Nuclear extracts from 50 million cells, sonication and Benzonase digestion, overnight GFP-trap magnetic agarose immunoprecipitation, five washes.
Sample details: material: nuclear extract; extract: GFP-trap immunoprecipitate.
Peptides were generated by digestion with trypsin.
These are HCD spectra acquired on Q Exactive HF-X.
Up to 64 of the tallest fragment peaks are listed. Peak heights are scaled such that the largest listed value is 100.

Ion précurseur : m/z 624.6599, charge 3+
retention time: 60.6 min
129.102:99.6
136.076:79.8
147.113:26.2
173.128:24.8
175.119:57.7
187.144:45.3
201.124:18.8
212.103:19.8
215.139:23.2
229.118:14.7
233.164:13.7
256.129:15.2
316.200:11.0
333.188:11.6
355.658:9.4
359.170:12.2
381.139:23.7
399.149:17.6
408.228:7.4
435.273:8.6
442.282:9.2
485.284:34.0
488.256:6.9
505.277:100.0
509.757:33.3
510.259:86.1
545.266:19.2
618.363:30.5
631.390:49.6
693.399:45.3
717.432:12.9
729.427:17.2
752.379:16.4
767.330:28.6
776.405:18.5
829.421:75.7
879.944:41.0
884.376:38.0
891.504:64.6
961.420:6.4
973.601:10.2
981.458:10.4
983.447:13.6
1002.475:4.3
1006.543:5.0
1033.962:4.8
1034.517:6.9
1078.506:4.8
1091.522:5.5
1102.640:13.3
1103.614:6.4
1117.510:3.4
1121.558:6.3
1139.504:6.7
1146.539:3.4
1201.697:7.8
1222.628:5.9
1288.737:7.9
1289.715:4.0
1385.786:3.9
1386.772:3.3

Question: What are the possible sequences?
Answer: ITGPPERDDPYPVLFR
How sure: near certain, 99%

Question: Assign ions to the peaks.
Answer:
mz,ion
136.076,imm Y
829.421,y14^2+
891.504,y7
175.119,y1
631.390,y5
187.144,a2
879.944,y15^2+
215.139,b2
752.379,y12^2+
256.129,int. TGP
316.200,y5^2+
981.458,b9
435.273,y3
1121.558,y9
1006.543,y8
1078.506,b10
Likely also present: KYQDEYGVSSVIPNFK [z=3] - y1 147.113, y4 505.277, y5 618.363, y6 717.432, b7 884.376, b8 983.447